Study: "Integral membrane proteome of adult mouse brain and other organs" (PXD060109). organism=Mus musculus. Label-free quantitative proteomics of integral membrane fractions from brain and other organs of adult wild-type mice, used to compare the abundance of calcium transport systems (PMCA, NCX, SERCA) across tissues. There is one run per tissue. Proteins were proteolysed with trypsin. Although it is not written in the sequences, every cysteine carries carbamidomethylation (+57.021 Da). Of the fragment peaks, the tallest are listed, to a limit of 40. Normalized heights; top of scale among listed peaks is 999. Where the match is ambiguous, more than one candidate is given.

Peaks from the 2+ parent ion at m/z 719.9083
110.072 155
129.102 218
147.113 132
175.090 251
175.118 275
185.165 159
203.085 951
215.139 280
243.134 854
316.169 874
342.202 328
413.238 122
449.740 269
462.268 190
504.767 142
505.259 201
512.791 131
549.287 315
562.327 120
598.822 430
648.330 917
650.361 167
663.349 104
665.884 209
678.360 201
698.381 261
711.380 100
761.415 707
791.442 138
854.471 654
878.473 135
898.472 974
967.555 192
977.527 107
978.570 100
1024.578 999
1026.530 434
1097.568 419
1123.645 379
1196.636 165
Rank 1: MALVGLGVS(+27.99)HSVLK
Confidence in the match: 45%
Next best: MALVGLGVSHS(+27.99)VLK (40%)
The fragments leave the site open.
Taxon: Mus musculus | Precursor neutral mass: 1437.802 Da
Peak labels, assuming the first:
147.113,y1
698.381,y6
854.471,y8
967.555,y9
1024.578,y10
512.791,y10^2+
1123.645,y11
562.327,y11^2+
203.085,b2
316.169,b3
129.102,y1-18
175.090,a2
110.072,imm. H